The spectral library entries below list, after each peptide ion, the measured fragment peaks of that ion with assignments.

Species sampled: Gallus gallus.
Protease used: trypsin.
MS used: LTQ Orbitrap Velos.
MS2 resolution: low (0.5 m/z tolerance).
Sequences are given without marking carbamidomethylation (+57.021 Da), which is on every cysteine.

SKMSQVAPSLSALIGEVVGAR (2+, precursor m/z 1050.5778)
mz:501.4 int:0.033 <y5>; mz:517.3 int:0.025; mz:643.4 int:0.036 <b6-H2O>; mz:661.4 int:0.081 <b6>; mz:687.5 int:0.125 <y7>; mz:688.6 int:0.046 <y7 iso1>; mz:714.5 int:0.059 <b7-H2O>; mz:715.4 int:0.033;
mz:732.5 int:0.174 <b7>; mz:733.5 int:0.053 <b7 iso1>; mz:800.6 int:0.082 <y8>; mz:801.6 int:0.029; mz:913.7 int:0.051 <y9>; mz:914.7 int:0.027 <y9 iso1>; mz:917.7 int:0.026; mz:984.7 int:0.066 <y10>;
mz:985.8 int:0.036 <y10 iso1>; mz:1011.8 int:0.025 <b10-H2O>; mz:1012.8 int:0.026; mz:1071.6 int:0.136 <y11>; mz:1072.7 int:0.052 <y11 iso1>; mz:1073.8 int:0.026; mz:1184.8 int:0.048 <y12>; mz:1187.7 int:0.025 <b12>;
mz:1271.9 int:0.046 <y13>; mz:1272.9 int:0.027 <y13 iso1>; mz:1350.8 int:0.025 <y14-H2O>; mz:1351.9 int:0.034 <y14-NH3>; mz:1368.9 int:1.000 <y14>; mz:1369.9 int:0.661 <y14 iso1>; mz:1370.9 int:0.209; mz:1413.8 int:0.048 <b14>;
mz:1414.8 int:0.043 <b14 iso1>; mz:1439.9 int:0.453 <y15>; mz:1440.9 int:0.309 <y15 iso1>; mz:1441.9 int:0.110; mz:1539.0 int:0.076 <y16>; mz:1540.0 int:0.080 <y16 iso1>; mz:1754.1 int:0.032 <y18>; mz:1755.1 int:0.028 <y18 iso1>
Confidence in the match: secure, 99%

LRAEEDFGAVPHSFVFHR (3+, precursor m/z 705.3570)
mz:227.3 int:0.120; mz:235.1 int:0.521; mz:236.1 int:0.100; mz:428.4 int:0.142; mz:459.5 int:0.145; mz:470.3 int:0.137 <b4>; mz:513.8 int:0.111; mz:514.4 int:0.124;
mz:616.5 int:0.134; mz:675.5 int:0.099; mz:714.4 int:0.285 <b6>; mz:715.4 int:0.216; mz:774.4 int:0.231 <y6-H2O>; mz:775.3 int:0.101 <y6-H2O iso1>; mz:792.4 int:0.848 <y6>; mz:793.6 int:0.220 <y6 iso1>;
mz:794.5 int:0.156; mz:824.9 int:0.180; mz:826.3 int:0.112; mz:869.7 int:0.141; mz:899.7 int:0.446; mz:900.5 int:0.196; mz:918.5 int:0.102 <b8>; mz:919.4 int:0.103;
mz:929.5 int:0.214 <y7>; mz:940.3 int:0.121; mz:944.2 int:0.133; mz:970.6 int:0.213 <b17 2+>; mz:989.6 int:0.559 <b9>; mz:990.6 int:0.257 <b9 iso1>; mz:1008.6 int:0.106 <y8-H2O>; mz:1026.5 int:0.848 <y8>;
mz:1027.5 int:0.468 <y8 iso1>; mz:1028.6 int:0.182; mz:1060.7 int:0.110; mz:1061.8 int:0.232; mz:1088.5 int:1.000 <b10>; mz:1089.6 int:0.599 <b10 iso1>; mz:1090.7 int:0.114; mz:1262.7 int:0.100
Confidence in the match: secure, 99%